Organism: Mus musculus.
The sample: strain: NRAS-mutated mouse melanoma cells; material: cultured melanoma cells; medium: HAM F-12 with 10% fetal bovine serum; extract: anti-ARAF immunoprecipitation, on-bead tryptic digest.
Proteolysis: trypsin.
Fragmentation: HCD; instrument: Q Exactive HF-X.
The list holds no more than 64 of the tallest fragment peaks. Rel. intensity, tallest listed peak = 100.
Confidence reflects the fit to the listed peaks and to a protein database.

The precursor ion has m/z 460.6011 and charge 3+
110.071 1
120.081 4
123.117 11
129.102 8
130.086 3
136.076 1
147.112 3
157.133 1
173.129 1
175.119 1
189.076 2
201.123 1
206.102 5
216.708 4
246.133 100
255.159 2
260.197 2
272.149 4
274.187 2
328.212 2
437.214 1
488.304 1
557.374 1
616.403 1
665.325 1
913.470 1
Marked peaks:
147.112 → y1+ +K
260.197 → y2+ +L
488.304 → y4+ +EV
616.403 → y5+ +K
665.325 → b7+
129.102 → y1-H2O+
130.086 → y1-NH3+
Best hit: [Gln->pyro-Glu]-QGPDKGVVKEVLK
ID confidence: 90%
Other candidates: none close
Chemical formula: C62H106N16O19; Theoretical neutral mass: 1378.7820 Da; Intensity explained: 11%; Cleavages seen: 5 of 12; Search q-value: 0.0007; Protein match: Unconventional myosin-Ie (Myo1e, E9Q634); Protein's organism: Mus musculus; Measured neutral mass: 1378.781 Da